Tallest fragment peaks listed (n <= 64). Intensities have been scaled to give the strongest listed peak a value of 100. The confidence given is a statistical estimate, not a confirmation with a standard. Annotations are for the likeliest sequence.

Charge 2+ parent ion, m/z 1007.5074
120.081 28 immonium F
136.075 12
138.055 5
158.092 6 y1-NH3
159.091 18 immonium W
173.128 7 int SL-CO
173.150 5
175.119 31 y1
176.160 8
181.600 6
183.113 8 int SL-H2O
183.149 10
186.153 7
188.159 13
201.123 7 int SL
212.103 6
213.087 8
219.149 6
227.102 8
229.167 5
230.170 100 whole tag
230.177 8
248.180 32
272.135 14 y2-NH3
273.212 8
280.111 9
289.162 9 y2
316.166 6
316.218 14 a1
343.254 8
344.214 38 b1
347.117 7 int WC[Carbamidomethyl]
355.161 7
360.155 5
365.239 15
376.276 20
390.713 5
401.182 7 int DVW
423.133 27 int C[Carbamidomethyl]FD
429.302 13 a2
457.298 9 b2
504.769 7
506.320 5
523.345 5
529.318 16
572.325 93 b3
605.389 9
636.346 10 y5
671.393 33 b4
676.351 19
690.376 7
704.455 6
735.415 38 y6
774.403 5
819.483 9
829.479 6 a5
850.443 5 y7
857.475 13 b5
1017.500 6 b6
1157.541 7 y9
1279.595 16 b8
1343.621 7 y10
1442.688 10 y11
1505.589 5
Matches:
#1 [TMT6plex]-NLDVWC[Carbamidomethyl]FDVFSLNR | 0.99
PTMs: a TMT 6/10/11-plex tag on the N-terminus and carbamidomethylation on C6 | Calculated mass: 2012.9981 Da | Error: +1.1 ppm | Backbone bonds with an ion: 11 of 13 | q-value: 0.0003 | Source protein: Dual specificity calcium/calmodulin-dependent 3',5'-cyclic nucleotide phosphodiesterase 1B (Pde1b, Q01066) | Taxon: Rattus norvegicus | Neutral mass: 2013.000 Da

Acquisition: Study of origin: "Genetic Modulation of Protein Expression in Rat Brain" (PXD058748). The sample is from Rattus norvegicus. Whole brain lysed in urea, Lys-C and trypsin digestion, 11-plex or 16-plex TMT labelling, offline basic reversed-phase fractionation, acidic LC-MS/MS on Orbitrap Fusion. Conditions of this sample: material: whole brain. The peptides result from digestion with trypsin. Instrument used: Orbitrap Fusion. Fragmentation used: HCD.